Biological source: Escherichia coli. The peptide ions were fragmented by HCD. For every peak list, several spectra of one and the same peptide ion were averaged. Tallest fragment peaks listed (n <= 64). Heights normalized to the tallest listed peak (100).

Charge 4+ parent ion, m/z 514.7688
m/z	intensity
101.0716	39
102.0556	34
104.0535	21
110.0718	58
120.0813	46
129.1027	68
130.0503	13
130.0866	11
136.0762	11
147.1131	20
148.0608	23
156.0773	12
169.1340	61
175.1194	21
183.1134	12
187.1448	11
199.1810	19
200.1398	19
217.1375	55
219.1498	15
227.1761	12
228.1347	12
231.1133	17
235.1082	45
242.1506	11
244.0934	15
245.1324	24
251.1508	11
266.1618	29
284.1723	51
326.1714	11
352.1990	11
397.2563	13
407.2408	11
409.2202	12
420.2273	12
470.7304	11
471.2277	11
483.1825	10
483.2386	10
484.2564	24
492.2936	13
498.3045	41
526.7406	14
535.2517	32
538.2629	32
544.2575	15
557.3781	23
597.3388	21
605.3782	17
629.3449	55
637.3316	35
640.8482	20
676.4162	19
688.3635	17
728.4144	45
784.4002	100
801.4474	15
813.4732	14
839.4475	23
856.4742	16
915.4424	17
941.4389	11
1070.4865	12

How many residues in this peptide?
The peptide has 17 residues.

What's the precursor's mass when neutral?
A neutral mass of 2055.046 Da follows from (m/z − 1.00728) × 4.

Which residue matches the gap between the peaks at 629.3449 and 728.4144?
Difference 99.0695, in line with valine (V) (residue mass 99.0684).

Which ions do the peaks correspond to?
y1 at 147.1131 | y2 at 284.1723 | y3 at 397.2563 | y4 at 498.3045 | y5 at 629.3449 | y6 at 728.4144 | y7 at 856.4742 | b9(2+) at 544.2575 | y1-H2O at 129.1027 | y1-NH3 at 130.0866 | y2-H2O at 266.1618 | y7-NH3 at 839.4475 | y7-NH3(2+) at 420.2273 | b4-NH3 at 484.2564 | b5-NH3 at 597.3388 | b8-NH3 at 941.4389 | b8-H2O(2+) at 470.7304 | b8-NH3(2+) at 471.2277 | b9-NH3 at 1070.4865 | b9-H2O(2+) at 535.2517 | a1 at 101.0716 | internal-QV-CO at 200.1398 | internal-QV at 228.1347 | internal-VM at 231.1133 | internal-LQ at 242.1506 | internal-NE at 244.0934 | internal-LH at 251.1508 | internal-PLD at 326.1714 | internal-TLH at 352.1990 | internal-MTLH at 483.2386 | imm. E at 102.0556 | imm. M at 104.0535 | imm. H at 110.0718 | imm. F at 120.0813

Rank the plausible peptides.
1. QFKPLDDNELQVMTLHK (0.99)

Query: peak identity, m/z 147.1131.
m/z 147.1131 corresponds to y1, i.e. the last residue (K), charge 1+.